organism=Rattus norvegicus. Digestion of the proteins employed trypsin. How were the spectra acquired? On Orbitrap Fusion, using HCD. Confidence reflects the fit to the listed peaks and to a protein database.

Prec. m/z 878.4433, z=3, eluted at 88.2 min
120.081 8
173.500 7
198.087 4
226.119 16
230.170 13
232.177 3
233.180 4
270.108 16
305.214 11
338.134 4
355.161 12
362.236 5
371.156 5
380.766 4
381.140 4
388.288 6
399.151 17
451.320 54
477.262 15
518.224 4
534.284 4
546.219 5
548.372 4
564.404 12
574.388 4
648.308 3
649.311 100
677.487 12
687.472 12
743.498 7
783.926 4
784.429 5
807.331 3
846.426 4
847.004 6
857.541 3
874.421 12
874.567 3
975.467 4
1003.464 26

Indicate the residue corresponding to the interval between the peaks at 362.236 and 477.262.
Delta = 115.026; match: aspartate (D) (residue mass 115.027).

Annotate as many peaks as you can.
120.081 -> Imm-F, 226.119 -> int(PQ), 270.108 -> int(GDP), 305.214 -> intact tag, 355.161 -> int(PQE), 362.236 -> b1, 399.151 -> int(EPGD), 451.320 -> y1, 477.262 -> b2, 534.284 -> b3, 546.219 -> int(PGDEF), 564.404 -> y2, 649.311 -> b4, 677.487 -> y3, 846.426 -> a6, 874.421 -> b6, 874.567 -> y5-CH4SO, 975.467 -> a7, 1003.464 -> b7

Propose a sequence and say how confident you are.
[TMTpro]-GDGDPQEPGDEFFNM[Oxidation]LIK[TMTpro]
Posterior probability: 0.98

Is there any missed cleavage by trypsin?
Missed cleavages: none.